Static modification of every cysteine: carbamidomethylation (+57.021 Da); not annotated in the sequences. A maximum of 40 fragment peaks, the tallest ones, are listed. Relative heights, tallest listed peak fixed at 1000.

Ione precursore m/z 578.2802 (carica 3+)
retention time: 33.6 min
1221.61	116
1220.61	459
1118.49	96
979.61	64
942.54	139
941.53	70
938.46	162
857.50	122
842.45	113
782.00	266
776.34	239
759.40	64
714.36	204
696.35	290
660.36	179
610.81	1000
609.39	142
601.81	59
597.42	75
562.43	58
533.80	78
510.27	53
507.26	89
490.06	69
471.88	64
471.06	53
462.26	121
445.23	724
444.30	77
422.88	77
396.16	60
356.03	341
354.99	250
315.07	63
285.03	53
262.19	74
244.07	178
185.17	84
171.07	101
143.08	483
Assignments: y1 (185.17) | y3 (445.23) | y6 (714.36) | y7 (842.45) | y8 (979.61) | y9 2+ (533.80) | y10 2+ (562.43) | y11 (1220.61) | y11 2+ (610.81) | y12 2+ (660.36) | y15 2+ (782.00) | b2 (171.07) | b11 2+ (510.27) | y6-H2O (696.35) | y11-H2O 2+ (601.81) | b5-H2O (396.16) | a2 (143.08) | y11 iso1 (1221.61)
Peptide call: GLGGEVPGSHQGPDPYR(+10.01), firm, 99%
Theoretical neutral mass: 1731.8204 Da; Error: -0.9 ppm; Share of listed intensity explained: 63%; Cleavages seen: 10 of 16; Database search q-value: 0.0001; Source protein: Transmembrane protein 205 (TMEM205, Q6UW68); Taxon: Homo sapiens; Observed mass: 1731.819 Da; Residues the ladder does not order: G1-L2, G3-E5, G12-D14, P15-Y16

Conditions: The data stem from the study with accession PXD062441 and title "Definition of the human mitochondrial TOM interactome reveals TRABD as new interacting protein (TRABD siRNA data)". Species sampled: Homo sapiens. Sample conditions: strain: HEK293 Flp-In T-REx; material: whole cell lysate; medium: SILAC DMEM high glucose with 10% dialyzed FBS; time: 72 h after siRNA transfection; silac mix: TRABD siRNA versus non-targeting siRNA. Enzyme used for proteolysis: trypsin. The fragmentation method was HCD, and the measurements were made on Orbitrap Ascend. Fragment tolerance: 0.5 m/z.